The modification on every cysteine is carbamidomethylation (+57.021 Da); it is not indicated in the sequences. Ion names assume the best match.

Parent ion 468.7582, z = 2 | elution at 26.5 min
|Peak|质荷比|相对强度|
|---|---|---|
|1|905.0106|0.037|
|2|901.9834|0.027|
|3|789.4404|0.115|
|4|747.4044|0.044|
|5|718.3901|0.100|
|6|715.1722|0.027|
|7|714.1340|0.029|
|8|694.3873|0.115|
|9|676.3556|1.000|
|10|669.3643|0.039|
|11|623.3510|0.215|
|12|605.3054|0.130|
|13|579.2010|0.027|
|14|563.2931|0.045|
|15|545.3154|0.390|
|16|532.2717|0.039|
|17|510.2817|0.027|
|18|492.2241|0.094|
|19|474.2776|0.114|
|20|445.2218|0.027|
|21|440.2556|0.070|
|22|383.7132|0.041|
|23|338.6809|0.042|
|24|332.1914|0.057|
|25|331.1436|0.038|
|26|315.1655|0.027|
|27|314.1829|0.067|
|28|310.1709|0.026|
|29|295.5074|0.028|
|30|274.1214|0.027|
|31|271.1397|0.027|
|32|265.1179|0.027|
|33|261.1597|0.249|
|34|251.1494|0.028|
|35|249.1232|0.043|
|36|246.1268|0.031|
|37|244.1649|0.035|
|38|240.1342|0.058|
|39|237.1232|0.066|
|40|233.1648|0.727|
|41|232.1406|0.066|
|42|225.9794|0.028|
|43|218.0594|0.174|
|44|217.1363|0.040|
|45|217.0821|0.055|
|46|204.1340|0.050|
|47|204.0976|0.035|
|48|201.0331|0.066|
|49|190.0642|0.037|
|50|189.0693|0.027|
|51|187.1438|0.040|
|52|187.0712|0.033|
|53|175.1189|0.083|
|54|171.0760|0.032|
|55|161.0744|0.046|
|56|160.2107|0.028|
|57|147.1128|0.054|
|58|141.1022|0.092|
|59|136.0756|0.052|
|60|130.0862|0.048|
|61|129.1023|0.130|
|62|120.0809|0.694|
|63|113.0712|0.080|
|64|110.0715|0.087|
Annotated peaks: 676.3556 = y5; 233.1648 = a2; 120.0809 = imm(F); 545.3154 = y4; 261.1597 = b2; 789.4404 = y6; 474.2776 = y3; 175.1189 = y1; 314.1829 = int AK(gg); 232.1406 = y2; 338.6809 = y5++; 445.2218 = b4-H2O
Best candidate: FLMAK(gg)GR - almost certain
PTMs: a diglycine remnant of ubiquitin on K5
Molecular formula: C41H69N13O10S
Error: +0.8 ppm
Share of listed intensity explained: 56%
Bond coverage: 6 of 6
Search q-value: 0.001
Neutral mass: 935.502 Da

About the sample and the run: Material from Phaffia rhodozyma was analysed. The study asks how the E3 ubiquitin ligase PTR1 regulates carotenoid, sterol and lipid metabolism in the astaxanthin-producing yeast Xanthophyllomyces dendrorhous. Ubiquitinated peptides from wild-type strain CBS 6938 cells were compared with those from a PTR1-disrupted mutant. The sample: strain: CBS 6938; genotype: wild type; material: cells; time: 12 h culture; extract: K-ε-GG ubiquitin remnant peptide enrichment. The digest was prepared with trypsin. MS/MS on Q Exactive HF-X, fragmentation by HCD.